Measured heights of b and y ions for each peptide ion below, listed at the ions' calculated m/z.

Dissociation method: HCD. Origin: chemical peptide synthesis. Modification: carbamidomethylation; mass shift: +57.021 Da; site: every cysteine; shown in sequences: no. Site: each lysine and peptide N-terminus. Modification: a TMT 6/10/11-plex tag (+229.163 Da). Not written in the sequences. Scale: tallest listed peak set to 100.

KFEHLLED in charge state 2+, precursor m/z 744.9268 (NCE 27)
263.087   2 <y2>, 489.255   1 <y4>, 500.803   61 <b4 2+>, 557.345   100 <b5 2+>, 587.428   4 <b1>, 613.887   91 <b6 2+>, 626.314   6 <y5>, 678.408   85 <b7 2+>, 734.497   2 <b2>, 863.539   6 <b3>,
1000.598   3 <b4>, 1113.682   1 <b5>

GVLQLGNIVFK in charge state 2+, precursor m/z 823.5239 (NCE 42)
287.192   65 <b1>, 376.276   55 <y1>, 386.260   100 <b2>, 499.344   78 <b3>, 523.344   73 <y2>, 622.413   41 <y3>, 627.403   100 <b4>, 735.497   10 <y4>, 740.487   25 <b5>, 797.508   23 <b6>,
849.540   8 <y5>, 906.561   27 <y6>, 911.551   59 <b7>, 1019.645   12 <y7>, 1024.635   21 <b8>, 1123.704   12 <b9>, 1147.704   5 <y8>, 1260.788   5 <y9>, 1270.772   3 <b10>

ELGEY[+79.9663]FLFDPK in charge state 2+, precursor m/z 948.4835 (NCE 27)
359.213   6 <b1>, 376.276   7 <y1>, 472.297   6 <b2>, 473.328   100 <y2>, 529.318   2 <b3>, 588.355   5 <y3>, 658.361   2 <b4>, 735.424   2 <y4>, 848.508   1 <y5>, 901.391   2 <b5>,
1048.459   2 <b6>, 1161.543   3 <b7>, 1308.611   2 <b8>, 1423.638   40 <b9>, 1424.670   22 <y9>, 1537.754   1 <y10>